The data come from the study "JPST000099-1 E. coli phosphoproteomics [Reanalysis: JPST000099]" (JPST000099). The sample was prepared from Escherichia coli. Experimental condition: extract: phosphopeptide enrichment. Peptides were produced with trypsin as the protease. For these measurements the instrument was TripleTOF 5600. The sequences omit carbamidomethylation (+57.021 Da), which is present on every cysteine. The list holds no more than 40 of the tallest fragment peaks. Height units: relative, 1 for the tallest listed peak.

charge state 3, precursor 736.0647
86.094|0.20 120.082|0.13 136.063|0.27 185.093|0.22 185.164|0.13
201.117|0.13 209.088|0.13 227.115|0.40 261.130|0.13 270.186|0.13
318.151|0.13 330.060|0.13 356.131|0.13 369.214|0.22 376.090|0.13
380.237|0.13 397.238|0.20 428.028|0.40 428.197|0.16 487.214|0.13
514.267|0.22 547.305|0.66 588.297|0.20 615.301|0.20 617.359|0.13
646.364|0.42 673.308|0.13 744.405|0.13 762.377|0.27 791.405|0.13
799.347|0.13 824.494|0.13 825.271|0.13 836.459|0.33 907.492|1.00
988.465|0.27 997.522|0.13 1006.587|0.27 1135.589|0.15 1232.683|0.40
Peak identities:
  547.305 y5
  646.364 y6
  836.459 y7
  907.492 y8
  1135.589 y10
  997.522 y18++
  397.238 b4
  185.164 a2
  86.094 imm(L/I)
Ranked matches:
#1 VIPSIAYTEPEVAW[Trp->Kynurenin]VGLTEK - low